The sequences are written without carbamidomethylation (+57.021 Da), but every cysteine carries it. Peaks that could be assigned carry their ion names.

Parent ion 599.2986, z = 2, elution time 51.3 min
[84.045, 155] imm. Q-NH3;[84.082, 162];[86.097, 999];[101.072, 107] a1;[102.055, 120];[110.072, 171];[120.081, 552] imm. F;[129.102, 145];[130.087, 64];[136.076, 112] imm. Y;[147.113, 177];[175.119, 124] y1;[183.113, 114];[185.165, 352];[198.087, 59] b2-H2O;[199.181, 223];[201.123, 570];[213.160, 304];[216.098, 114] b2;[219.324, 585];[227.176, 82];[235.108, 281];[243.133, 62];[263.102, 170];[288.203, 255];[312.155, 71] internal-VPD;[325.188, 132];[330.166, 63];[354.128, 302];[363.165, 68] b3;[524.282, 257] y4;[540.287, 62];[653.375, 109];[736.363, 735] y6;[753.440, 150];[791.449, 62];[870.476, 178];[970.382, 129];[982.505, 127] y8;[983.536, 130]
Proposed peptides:
  QSFVPDYSVR (prob. 99%)
Mods: none
Elemental formula: C54H80N14O17
Intensity explained: 29%
Cleavages seen: 5 of 9
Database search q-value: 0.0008
Neutral mass: 1196.583 Da

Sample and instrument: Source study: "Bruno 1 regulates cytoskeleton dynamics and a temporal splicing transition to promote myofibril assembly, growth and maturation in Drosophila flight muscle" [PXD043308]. The sample material stems from Drosophila melanogaster. Sample conditions: material: flight muscle. Proteins were cut into peptides with trypsin. Run on Q Exactive HF, fragmented with HCD.